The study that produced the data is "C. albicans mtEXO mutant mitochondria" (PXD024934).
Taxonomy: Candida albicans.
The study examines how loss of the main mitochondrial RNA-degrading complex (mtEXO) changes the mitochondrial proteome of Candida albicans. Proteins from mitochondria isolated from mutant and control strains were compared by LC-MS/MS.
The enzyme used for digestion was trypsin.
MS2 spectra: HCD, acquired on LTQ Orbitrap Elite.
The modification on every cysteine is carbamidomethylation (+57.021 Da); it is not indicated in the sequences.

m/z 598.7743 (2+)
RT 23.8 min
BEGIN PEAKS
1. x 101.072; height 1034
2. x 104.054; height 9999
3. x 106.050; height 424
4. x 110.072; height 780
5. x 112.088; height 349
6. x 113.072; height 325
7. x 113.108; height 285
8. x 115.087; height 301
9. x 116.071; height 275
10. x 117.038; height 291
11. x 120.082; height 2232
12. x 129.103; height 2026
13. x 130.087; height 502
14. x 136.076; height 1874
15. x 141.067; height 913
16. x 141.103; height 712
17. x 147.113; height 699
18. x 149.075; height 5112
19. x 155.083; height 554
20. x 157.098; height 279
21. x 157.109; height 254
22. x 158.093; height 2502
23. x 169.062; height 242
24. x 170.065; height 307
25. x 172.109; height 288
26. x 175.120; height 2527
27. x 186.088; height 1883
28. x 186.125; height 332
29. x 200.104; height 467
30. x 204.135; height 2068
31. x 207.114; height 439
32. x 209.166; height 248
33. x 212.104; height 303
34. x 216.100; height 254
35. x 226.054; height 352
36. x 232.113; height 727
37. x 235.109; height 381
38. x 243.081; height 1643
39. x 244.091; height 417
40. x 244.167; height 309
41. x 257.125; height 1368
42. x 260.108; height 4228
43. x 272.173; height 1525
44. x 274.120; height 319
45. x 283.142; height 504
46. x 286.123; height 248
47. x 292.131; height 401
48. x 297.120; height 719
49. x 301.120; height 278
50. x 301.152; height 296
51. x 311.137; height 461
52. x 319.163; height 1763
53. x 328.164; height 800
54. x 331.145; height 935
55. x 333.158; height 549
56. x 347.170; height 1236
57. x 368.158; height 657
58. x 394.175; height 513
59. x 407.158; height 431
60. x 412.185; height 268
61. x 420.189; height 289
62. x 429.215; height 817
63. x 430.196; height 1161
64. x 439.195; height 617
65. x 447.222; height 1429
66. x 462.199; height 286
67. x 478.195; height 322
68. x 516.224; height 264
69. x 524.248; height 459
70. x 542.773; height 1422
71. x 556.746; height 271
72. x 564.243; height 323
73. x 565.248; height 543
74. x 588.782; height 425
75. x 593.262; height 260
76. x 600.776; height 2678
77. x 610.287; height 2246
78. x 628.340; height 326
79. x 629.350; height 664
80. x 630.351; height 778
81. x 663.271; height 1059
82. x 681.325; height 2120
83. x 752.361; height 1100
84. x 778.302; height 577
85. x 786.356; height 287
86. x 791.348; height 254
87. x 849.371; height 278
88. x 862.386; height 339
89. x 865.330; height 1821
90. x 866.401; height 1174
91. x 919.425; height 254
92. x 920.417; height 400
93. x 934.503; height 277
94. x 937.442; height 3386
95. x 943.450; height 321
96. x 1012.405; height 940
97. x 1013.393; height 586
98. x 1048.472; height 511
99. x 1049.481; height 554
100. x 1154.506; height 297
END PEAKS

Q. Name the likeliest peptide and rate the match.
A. MQANAAYQDGK
Confidence: high
Runners-up: -

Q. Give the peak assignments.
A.
101.072: immonium Q
104.054: immonium M
129.103: y1-H2O
130.087: y1-NH3
136.076: immonium Y
147.113: y1
158.093: int(AN-CO)
172.109: int(QA-CO)
186.088: int(AN)
186.125: y2-H2O
200.104: int(QA)
204.135: y2
207.114: int(AY-CO)
232.113: a2
235.109: int(AY)
243.081: b2-NH3
257.125: int(ANA)
260.108: b2
292.131: int(YQ)
301.152: y3-H2O
319.163: y3
328.164: int(ANAA)
331.145: b3
407.158: int(YQD)
420.189: int(NAAY)
429.215: y4-H2O
430.196: y4-NH3
447.222: y4
478.195: int(AYQD)
516.224: b5
524.248: y10-H2O^2+
593.262: y5-NH3
610.287: y5
681.325: y6
752.361: y7
849.371: y8-NH3
866.401: y8
919.425: y9-H2O
920.417: y9-NH3
937.442: y9
1048.472: y10-NH3
1049.481: y10-NH3 M+1